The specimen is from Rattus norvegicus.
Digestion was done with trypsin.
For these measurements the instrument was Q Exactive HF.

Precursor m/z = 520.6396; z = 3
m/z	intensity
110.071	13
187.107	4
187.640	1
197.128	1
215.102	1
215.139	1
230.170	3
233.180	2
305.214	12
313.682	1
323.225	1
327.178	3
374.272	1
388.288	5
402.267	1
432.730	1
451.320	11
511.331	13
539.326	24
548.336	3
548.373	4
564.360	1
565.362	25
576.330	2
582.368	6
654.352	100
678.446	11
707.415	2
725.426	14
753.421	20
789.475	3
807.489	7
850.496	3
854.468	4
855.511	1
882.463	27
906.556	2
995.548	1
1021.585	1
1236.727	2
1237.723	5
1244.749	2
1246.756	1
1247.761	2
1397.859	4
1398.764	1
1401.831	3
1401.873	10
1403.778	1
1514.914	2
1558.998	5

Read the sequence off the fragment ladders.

The uncharged mass of the precursor at m/z 520.6396 (3+) is 1558.897 Da.

y series (read from the C-terminus; start 19.018, water plus a proton):
y1 451.320: +432.302 = K(+304.21)
y2 565.362: +114.042 = N
y3 678.446: +113.084 = L/I
y4 807.489: +129.043 = E
y5 906.556: +99.067 = V
y6 1021.585: +115.029 = D
MH+ minus the last y ion: 538.32 = possibly A + Y, or F + S, or H + P, after taking off the terminal +304.21 (order not shown)

b ions read from the N-terminal end; the starting point is a proton (1.007):
b1 402.267: +401.260 = P with the terminal +304.21
b2 539.326: +137.059 = H
b3 654.352: +115.026 = D
b4 753.421: +99.069 = V
b5 882.463: +129.042 = E
b6 995.548: +113.085 = L/I
Taking water and the last b ion from MH+ leaves 546.35 = possibly K(+304.21) + N (order not shown)

Peptide matched to the spectrum: [TMTpro]-PHDVEINK[TMTpro], computed mass 1558.896 Da. The ladders do not distinguish L from I.

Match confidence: 99%
Peak identities: immonium H = 110.071, internal DV-CO = 187.107, internal DV = 215.102, whole tag = 305.214, a1 = 374.272, b1 = 402.267, b5-H2O++ = 432.730, y1 = 451.320, a2 = 511.331, b2 = 539.326, y2-NH3 = 548.336, y2 = 565.362, b3 = 654.352, y3 = 678.446, a4 = 725.426, b4 = 753.421, y4-H2O = 789.475, y4 = 807.489, a5 = 854.468, b5 = 882.463, y5 = 906.556, b6 = 995.548, y6 = 1021.585